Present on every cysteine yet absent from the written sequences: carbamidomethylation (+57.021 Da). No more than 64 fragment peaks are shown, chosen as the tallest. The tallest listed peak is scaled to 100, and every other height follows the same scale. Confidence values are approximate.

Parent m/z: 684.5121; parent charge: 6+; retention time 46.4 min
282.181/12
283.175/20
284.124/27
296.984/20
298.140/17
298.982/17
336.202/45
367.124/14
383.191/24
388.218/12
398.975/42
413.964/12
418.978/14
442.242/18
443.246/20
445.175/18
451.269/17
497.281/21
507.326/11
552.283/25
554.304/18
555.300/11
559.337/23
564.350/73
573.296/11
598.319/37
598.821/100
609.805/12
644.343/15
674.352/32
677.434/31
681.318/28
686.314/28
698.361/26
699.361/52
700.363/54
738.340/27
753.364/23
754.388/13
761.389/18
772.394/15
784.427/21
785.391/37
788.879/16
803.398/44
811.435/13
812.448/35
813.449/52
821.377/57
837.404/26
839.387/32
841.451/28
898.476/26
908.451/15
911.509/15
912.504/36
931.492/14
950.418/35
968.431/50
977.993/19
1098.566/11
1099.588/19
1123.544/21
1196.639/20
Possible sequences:
* VHVSEEGTEPEAM[Oxidation]LQVLGPKPALPAGTEDTAKEDAANRK	90%
Mods: oxidation on M13
Formula: C174H285N49O63S
Monoisotopic mass: 4101.0325 Da
Error: -0.9 ppm
Matched intensity: 35%
Protein: Gelsolin (GSN, P06396)
Location: 258-296
Identified fragments:
282.181/12 = internal PAL
283.175/20 = internal GPK
284.124/27 = unknown
296.984/20 = unknown
298.140/17 = internal PEA
298.982/17 = unknown
336.202/45 = b3
367.124/14 = unknown
383.191/24 = unknown
388.218/12 = unknown
398.975/42 = unknown
413.964/12 = unknown
418.978/14 = unknown
442.242/18 = unknown
443.246/20 = unknown
445.175/18 = internal PEAM[Oxidation]
451.269/17 = unknown
497.281/21 = unknown
507.326/11 = internal PKPAL
552.283/25 = unknown
554.304/18 = unknown
555.300/11 = unknown
559.337/23 = unknown
564.350/73 = unknown
573.296/11 = unknown
598.319/37 = unknown
598.821/100 = unknown
609.805/12 = y11^2
644.343/15 = unknown
674.352/32 = y6
677.434/31 = unknown
681.318/28 = b6
686.314/28 = internal PEAM[Oxidation]LQ
698.361/26 = unknown
699.361/52 = unknown
700.363/54 = unknown
738.340/27 = b7
753.364/23 = y14^2
754.388/13 = unknown
761.389/18 = unknown
772.394/15 = unknown
784.427/21 = unknown
785.391/37 = y7-18
788.879/16 = y15^2
803.398/44 = y7
811.435/13 = unknown
812.448/35 = unknown
813.449/52 = unknown
821.377/57 = b8-18
837.404/26 = y16^2
839.387/32 = b8
841.451/28 = unknown
898.476/26 = unknown
908.451/15 = unknown
911.509/15 = unknown
912.504/36 = unknown
931.492/14 = y8
950.418/35 = b9-18
968.431/50 = b9
977.993/19 = y19^2
1098.566/11 = unknown
1099.588/19 = unknown
1123.544/21 = unknown
1196.639/20 = unknown

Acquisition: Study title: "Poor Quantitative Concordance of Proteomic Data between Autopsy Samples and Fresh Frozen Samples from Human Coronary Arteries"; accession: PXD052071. Material from Homo sapiens was analysed. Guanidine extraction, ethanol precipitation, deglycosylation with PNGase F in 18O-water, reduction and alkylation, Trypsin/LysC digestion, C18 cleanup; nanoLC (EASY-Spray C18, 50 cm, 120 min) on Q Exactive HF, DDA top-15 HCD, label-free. Sample details: material: left anterior descending coronary artery, proximal segment. The protein sample was treated with trypsin for digestion. The instrument was Q Exactive HF, and the fragmentation method was HCD.